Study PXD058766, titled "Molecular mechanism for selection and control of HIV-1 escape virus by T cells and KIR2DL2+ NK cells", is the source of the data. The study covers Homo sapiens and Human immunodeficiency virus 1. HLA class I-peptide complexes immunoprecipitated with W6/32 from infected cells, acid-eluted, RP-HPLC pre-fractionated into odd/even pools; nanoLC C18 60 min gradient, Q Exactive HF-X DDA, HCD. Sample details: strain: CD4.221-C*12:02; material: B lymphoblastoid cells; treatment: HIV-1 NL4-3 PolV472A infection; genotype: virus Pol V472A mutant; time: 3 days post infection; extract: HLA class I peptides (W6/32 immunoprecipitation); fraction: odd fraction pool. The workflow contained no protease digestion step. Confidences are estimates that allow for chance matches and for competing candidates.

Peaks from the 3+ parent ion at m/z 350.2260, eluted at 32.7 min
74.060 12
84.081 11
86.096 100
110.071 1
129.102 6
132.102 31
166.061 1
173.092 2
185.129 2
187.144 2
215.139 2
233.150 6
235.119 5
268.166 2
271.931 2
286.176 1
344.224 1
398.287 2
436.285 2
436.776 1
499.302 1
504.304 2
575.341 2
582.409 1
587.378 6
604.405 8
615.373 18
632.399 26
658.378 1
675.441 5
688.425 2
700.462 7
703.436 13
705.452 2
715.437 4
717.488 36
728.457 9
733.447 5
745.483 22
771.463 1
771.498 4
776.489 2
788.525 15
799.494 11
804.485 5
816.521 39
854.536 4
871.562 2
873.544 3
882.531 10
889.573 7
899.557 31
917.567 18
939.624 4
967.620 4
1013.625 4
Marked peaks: 74.060 [imm. T] | 84.081 [imm. K-17] | 86.096 [imm. L/I] | 110.071 [imm. H] | 132.102 [y1] | 173.092 [int(AT)] | 185.129 [int(IA)] | 215.139 [y2-18] | 233.150 [y2] | 235.119 [int(PH)] | 286.176 [y3-18] | 344.224 [parent-18(3+)] | 398.287 [b3] | 504.304 [int(IRPH)] | 604.405 [a5] | 615.373 [b5-17] | 632.399 [b5] | 717.488 [a6] | 728.457 [b6-17] | 745.483 [b6] | 788.525 [a7] | 799.494 [b7-17] | 816.521 [b7] | 889.573 [a8] | 899.557 [b8-18] | 917.567 [b8]
Best candidate: KIRPHIATL
Posterior probability: 99%
Runners-up: none
Molecular formula: C48H85N15O11
Calculated mass: 1047.6553 Da
Explained intensity: 79%
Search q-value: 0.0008
Taxon: Homo sapiens